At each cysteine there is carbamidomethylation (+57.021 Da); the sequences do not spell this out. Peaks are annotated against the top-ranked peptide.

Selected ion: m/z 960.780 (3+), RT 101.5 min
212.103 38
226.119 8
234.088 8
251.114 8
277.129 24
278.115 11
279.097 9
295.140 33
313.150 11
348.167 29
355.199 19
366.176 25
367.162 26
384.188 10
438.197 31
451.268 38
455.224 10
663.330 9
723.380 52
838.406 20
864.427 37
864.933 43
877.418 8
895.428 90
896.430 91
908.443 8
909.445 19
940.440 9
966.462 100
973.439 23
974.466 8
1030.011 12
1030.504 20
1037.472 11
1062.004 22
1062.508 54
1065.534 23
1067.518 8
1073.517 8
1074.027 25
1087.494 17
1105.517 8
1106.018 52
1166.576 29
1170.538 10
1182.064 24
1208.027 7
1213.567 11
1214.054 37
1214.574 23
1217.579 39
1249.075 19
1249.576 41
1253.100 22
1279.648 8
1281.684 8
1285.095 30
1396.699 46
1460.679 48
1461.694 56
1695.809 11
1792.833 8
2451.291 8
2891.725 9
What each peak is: {"b2": 212.103, "b3-H2O": 295.140, "b3": 313.150, "y5-H2O²⁺": 348.167, "b4-H2O": 366.176, "b4-NH3": 367.162, "b4": 384.188, "b5-NH3": 438.197, "y3": 451.268, "b5": 455.224, "y14-CH4SO²⁺": 864.427, "y14-CH4SO²⁺ iso1": 864.933, "y14²⁺": 896.430, "y7-CH4SO": 909.445, "y7": 973.439, "y17-CH4SO²⁺": 1030.011, "y17-CH4SO²⁺ iso1": 1030.504, "y17²⁺": 1062.004, "y17²⁺ iso1": 1062.508, "y18-CH4SO²⁺": 1073.517, "y8": 1087.494, "y18²⁺": 1105.517, "y20²⁺": 1213.567, "y21²⁺": 1249.075, "y21²⁺ iso1": 1249.576, "y11": 1460.679, "y11 iso1": 1461.694}
Matches:
- NPTAASESPFSPPHPYINPYM(+15.99)DYIR, fairly high
Calculated monoisotopic mass: 2879.3225 Da
Cleavages seen: 11 of 24
Source protein: Transcriptional activator GLI3 (GLI3, P10071)
Residues: 181-205
Organism: Homo sapiens
Neutral mass: 2879.318 Da
Order not shown by the fragments: N1-P2, S6-E7, P9-S11, P12-H14, P15-I17, P19-D22, Y23-R25

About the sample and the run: Biological source: Homo sapiens. The digest was prepared with trypsin. For these spectra the fragmentation method was HCD.